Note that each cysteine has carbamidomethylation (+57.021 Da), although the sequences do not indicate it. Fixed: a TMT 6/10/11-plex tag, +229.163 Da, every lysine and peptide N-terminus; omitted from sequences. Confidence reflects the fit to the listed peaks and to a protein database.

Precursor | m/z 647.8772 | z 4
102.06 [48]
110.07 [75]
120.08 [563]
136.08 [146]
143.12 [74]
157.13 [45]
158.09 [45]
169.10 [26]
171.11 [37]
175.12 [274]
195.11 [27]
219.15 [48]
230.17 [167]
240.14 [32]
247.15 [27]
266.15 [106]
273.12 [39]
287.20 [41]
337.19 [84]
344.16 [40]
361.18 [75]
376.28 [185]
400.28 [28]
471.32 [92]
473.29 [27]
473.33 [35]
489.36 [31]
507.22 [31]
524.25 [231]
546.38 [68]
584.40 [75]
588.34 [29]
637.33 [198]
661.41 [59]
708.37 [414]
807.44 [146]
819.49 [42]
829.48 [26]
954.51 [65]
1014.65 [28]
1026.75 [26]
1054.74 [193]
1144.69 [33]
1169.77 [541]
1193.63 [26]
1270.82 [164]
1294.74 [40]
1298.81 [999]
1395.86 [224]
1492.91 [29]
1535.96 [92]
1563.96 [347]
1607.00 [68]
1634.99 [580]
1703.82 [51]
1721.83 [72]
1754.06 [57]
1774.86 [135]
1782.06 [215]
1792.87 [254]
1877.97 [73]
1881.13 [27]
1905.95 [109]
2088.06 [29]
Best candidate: GLALLKDEPPAAFVALYADR [firm]
Elemental formula: C115[13C]8H196N26[15N]2O32
Calculated monoisotopic mass: 2587.4780 Da
Mass error: +0.7 ppm
Matched intensity: 82%
Bond coverage: 16 of 19
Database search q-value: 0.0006
Peak identities:
* 102.06 = imm. E
* 120.08 = imm. F
* 136.08 = imm. Y
* 143.12 = int(VA-CO)
* 158.09 = y1-NH3
* 169.10 = int(PA)
* 171.11 = int(VA)
* 175.12 = y1
* 195.11 = int(PP)
* 219.15 = int(FV-CO)
* 230.17 = whole tag
* 240.14 = int(PAA)
* 247.15 = int(FV)
* 266.15 = int(PPA)
* 273.12 = y2-NH3
* 337.19 = int(PPAA)
* 344.16 = y3-NH3
* 361.18 = y3
* 400.28 = b2
* 471.32 = b3
* 473.29 = int(KD)
* 507.22 = y4-NH3
* 524.25 = y4
* 584.40 = b4
* 637.33 = y5
* 708.37 = y6
* 807.44 = y7
* 954.51 = y8
* 1026.75 = a6
* 1054.74 = b6
* 1169.77 = b7
* 1193.63 = y11
* 1270.82 = a8
* 1298.81 = b8
* 1395.86 = b9
* 1492.91 = b10
* 1535.96 = a11
* 1563.96 = b11
* 1607.00 = a12
* 1634.99 = b12
* 1754.06 = a13
* 1782.06 = b13
* 1881.13 = b14

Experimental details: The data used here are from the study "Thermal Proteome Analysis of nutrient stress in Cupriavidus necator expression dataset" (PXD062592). Sample source (organism): Cupriavidus necator H16. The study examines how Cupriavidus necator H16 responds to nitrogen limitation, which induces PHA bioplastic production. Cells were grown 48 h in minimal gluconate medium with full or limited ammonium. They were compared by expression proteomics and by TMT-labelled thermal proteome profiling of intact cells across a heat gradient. Sample conditions: strain: H16; material: cells. Protein cleavage by trypsin. Instrument | Q Exactive. The peak lists were processed by MaxQuant, which moves fragments of known charge to their 1+ m/z.